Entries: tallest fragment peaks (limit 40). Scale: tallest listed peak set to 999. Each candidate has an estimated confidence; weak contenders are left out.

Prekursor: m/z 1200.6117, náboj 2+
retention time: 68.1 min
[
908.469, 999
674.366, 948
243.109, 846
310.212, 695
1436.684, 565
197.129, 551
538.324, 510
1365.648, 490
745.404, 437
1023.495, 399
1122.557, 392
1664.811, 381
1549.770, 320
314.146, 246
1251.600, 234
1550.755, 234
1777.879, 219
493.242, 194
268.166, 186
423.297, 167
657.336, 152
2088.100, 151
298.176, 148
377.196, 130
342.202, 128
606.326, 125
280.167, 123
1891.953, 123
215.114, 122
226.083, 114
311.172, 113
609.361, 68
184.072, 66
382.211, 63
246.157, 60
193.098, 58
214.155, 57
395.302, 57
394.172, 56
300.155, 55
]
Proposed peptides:
1) NGAAPVLLDLANEVDYAPSLMAR (confident)
Molecular formula: C105H170N28O34S
Share of listed intensity explained: 91%
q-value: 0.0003
Source protein: CDAN1-interacting nuclease 1 (CDIN1, Q9Y2V0)
Location: 79-101
Taxon: Homo sapiens
Observed mass: 2399.209 Da
Order not fixed by the main ion series: N1-A3, P5-L7, P18-L20, A22-R23
Fragment ions:
[
908.469, 999 (y8)
674.366, 948 (y6)
243.109, 846 (b3)
310.212, 695 (int(PVL))
1436.684, 565 (y13)
197.129, 551 (int(PV))
538.324, 510 (int(PVLLD))
1365.648, 490 (y12)
745.404, 437 (y7)
1023.495, 399 (y9)
1122.557, 392 (y10)
1664.811, 381 (y15)
1549.770, 320 (y14)
314.146, 246 (b4)
1251.600, 234 (y11)
1550.755, 234 (n/a)
1777.879, 219 (y16)
493.242, 194 (b6-NH3)
268.166, 186 (int(APV))
423.297, 167 (int(PVLL))
657.336, 152 (y6-NH3)
2088.100, 151 (n/a)
298.176, 148 (int(PSL))
377.196, 130 (y3)
342.202, 128 (int(LLD))
606.326, 125 (b7-NH3)
280.167, 123 (int(PSL-H2O))
1891.953, 123 (n/a)
215.114, 122 (a3)
226.083, 114 (b3-NH3)
311.172, 113 (n/a)
609.361, 68 (n/a)
184.072, 66 (n/a)
382.211, 63 (n/a)
246.157, 60 (y2)
193.098, 58 (n/a)
214.155, 57 (n/a)
395.302, 57 (n/a)
394.172, 56 (b5-NH3)
300.155, 55 (int(DLA))
]

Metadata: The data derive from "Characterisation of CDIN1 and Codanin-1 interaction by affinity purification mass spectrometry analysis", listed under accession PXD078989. Species of origin: Homo sapiens. Experimental condition: strain: HUDEP-2. Cleavage enzyme: trypsin. Setup: Q Exactive, HCD.